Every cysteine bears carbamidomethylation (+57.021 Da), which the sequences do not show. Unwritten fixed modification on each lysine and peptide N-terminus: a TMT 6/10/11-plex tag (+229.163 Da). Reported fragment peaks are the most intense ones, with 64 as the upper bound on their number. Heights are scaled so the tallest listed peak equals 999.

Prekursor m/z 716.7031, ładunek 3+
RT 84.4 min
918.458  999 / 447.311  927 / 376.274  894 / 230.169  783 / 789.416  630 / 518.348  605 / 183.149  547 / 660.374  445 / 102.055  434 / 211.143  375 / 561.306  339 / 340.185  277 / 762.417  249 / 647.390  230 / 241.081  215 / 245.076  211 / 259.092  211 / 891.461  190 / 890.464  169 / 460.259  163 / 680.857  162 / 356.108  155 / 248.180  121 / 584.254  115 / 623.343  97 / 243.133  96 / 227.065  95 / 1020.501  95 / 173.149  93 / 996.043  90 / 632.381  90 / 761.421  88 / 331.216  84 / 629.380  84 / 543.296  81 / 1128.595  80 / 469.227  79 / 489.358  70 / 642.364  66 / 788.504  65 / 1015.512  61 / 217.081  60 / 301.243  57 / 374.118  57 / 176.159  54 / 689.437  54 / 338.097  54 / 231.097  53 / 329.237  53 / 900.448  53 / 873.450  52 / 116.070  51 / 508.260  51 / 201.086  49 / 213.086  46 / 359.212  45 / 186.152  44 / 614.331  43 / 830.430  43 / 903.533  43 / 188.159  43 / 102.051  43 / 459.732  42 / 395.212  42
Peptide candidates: {"TETVEEPLEEDEAAK": 0.99}
Modifications: only the fixed ones
Monoisotopic mass: 2147.0887 Da
Precursor error: -0.6 ppm
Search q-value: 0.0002
Species: Mus musculus
Order not fixed by the main ion series: none
Fragment ions: E immonium 102.055 | int(PL-28) 183.149 | int(EA) 201.086 | int(PL) 211.143 | int(ET-18) 213.086 | int(ED-28) 217.081 | int(ED-18) 227.065 | tag ion 230.169 | int(ET) 231.097 | int(EE-18) 241.081 | int(LE) 243.133 | int(ED) 245.076 | int(EE) 259.092 | b1 331.216 | int(EPL) 340.185 | int(EED-18) 356.108 | int(EED) 374.118 | y1 376.274 | y2 447.311 | b2 460.259 | int(EEPL) 469.227 | y3 518.348 | b3-18 543.296 | b3 561.306 | int(PLEED) 584.254 | y4-18 629.380 | a4 632.381 | b4-18 642.364 | y4 647.390 | b4 660.374 | a5 761.421 | y5 762.417 | b5 789.416 | y6-18 873.450 | a6 890.464 | y6 891.461 | b6-18 900.448 | b6 918.458 | b7 1015.512 | y7 1020.501 | b8 1128.595

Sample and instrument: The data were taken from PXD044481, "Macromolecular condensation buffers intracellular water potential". Taxon: Mus musculus. The sample: material: primary lung fibroblasts; tmt channels: control, hypoosmotic, hyperosmotic, low temperature, high temperature (duplicates) mixed in one run. The sample was digested using trypsin. The peptide ions were fragmented by HCD; the mass spectrometer was Q Exactive.